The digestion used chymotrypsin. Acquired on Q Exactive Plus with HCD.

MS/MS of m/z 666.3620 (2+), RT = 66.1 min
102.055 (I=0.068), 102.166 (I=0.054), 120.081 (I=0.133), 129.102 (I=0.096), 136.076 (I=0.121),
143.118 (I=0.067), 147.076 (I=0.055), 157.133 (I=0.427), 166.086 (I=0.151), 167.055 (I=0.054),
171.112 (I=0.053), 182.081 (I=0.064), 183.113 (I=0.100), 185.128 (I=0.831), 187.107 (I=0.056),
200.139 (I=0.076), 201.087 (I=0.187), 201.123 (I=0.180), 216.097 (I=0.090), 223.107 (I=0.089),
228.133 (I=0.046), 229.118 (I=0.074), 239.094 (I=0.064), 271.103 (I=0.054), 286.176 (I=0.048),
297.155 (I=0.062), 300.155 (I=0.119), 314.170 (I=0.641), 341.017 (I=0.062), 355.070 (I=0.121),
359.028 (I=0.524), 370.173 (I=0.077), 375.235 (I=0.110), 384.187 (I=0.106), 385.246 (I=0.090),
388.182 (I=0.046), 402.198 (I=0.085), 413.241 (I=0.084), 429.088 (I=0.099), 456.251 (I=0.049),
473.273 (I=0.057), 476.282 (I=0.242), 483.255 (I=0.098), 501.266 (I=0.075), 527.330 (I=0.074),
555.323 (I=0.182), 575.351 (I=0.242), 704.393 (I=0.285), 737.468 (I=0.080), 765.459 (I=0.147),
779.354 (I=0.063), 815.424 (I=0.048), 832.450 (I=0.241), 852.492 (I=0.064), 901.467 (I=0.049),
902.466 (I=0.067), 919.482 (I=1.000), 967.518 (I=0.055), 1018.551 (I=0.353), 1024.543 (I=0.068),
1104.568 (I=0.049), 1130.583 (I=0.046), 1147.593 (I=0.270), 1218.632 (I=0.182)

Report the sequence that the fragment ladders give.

Taking the precursor at m/z 666.3620 with its charge of 2+, we get a neutral mass of 1330.709 Da.

Beginning at water plus a proton (19.018), read the y ions from the C-terminus:
y 375.235: +356.217 = an open gap
y 476.282: +101.047 = T
y 575.351: +99.069 = V
y 704.393: +129.042 = E
y 832.450: +128.057 = Q
y 919.482: +87.032 = S
y 1018.551: +99.069 = V
y 1147.593: +129.042 = E
y 1218.632: +71.039 = A
Step from the last y ion to MH+: 113.08 = L/I

The b-ion series, read from the N-terminus, with a start of 1.007 (one proton):
b2 185.128: +184.121 = a gap consistent with A + L/I
b3 314.170: +129.042 = E
b4 413.241: +99.071 = V

From these steps alone: LAEVSQEVT[356.217 Da]. Leu and Ile weigh the same, so both are written L.

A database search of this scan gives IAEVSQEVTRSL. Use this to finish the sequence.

356.217 Da is RSL, whose residues add up to 356.217.
Its calculated mass is 1330.709 Da, and the precursor gives 1330.709.

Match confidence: 99%
Assignments:
919.48 y8
185.13 b2
314.17 b3
157.13 a2
1018.55 y9
704.39 y6
1147.59 y10
575.35 y5
476.28 y4
832.45 y7
201.09 internal AE
1218.63 y11
201.12 y2-H2O
300.16 internal AEV
375.24 y3
216.10 internal SQ
385.25 a4
413.24 b4
501.27 y9-NH3++
229.12 internal EV
102.06 Imm-E
187.11 internal VS
901.47 y8-H2O
815.42 y7-NH3
286.18 a3